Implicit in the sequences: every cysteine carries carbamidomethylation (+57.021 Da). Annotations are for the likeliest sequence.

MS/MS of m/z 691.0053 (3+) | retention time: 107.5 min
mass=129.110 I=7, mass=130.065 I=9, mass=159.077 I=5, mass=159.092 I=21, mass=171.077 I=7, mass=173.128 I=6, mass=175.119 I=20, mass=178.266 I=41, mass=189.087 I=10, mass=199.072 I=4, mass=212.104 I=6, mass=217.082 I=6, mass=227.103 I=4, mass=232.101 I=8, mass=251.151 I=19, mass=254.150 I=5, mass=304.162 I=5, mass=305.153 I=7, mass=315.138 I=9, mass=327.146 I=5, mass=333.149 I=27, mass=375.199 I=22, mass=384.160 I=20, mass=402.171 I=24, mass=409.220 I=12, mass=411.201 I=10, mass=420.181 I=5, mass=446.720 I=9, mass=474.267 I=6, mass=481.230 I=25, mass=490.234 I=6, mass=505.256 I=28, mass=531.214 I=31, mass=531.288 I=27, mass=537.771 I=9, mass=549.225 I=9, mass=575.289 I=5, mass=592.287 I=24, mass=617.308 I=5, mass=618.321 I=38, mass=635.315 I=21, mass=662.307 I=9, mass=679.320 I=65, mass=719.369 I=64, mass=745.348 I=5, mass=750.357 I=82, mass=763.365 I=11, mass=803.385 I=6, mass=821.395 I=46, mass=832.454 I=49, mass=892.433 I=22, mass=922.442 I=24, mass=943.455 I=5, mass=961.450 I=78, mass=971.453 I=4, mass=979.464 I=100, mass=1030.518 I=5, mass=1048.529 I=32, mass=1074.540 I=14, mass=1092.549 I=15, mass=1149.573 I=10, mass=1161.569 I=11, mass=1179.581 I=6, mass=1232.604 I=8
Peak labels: 175.119 -> y1 +R, 505.256 -> y4 +GCI, 592.287 -> y5 +S, 679.320 -> y6 +S, 750.357 -> y7 +A, 922.442 -> y9 +TA, 1179.581 -> y12 +SIG, 251.151 -> b2 +LH, 409.220 -> b4 +GT, 635.315 -> b6 +PE, 821.395 -> b7 +W, 411.201 -> b7 2+, 892.433 -> b8 +A, 446.720 -> b8 2+, 979.464 -> b9 +S, 490.234 -> b9 2+, 1092.549 -> b10 +I, 1149.573 -> b11 +G, 575.289 -> b11 2+, 1161.569 -> y12-H2O, 617.308 -> b6-H2O, 803.385 -> b7-H2O, 961.450 -> b9-H2O, 481.230 -> b9-H2O 2+, 1074.540 -> b10-H2O, 537.771 -> b10-H2O 2+, 1232.604 -> b12-H2O, 159.077 -> internal GT, 227.103 -> internal PE, 159.092 -> imm. W
Possible sequences: {"LHGTPEWASIGTAASSGCIR": "99%"}
Modified residues: only the fixed ones
Monoisotopic mass: 2069.9953 Da
Error: -0.6 ppm
Explained intensity: 57%
Backbone bonds with an ion: 13 of 19
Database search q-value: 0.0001
From protein: Hypothetical conserved protein (RHE_CH00053, Q2KE50)
Location: 182-201
Taxon: Rhizobium etli
Residues the ladder does not order: L1-H2, G3-T4, P5-E6, T12-A13, G17-I19

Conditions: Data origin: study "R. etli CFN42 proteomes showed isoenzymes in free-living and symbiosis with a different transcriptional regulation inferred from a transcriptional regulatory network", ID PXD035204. The sample was taken from Rhizobium etli CFN 42. Recorded for this sample: strain: CFN42; material: free-living cells; setting: free-living culture; time: 6 h growth; medium: minimal medium with ammonium chloride and succinate. Digestion protease: trypsin. Spectra from LTQ, fragmentation method HCD.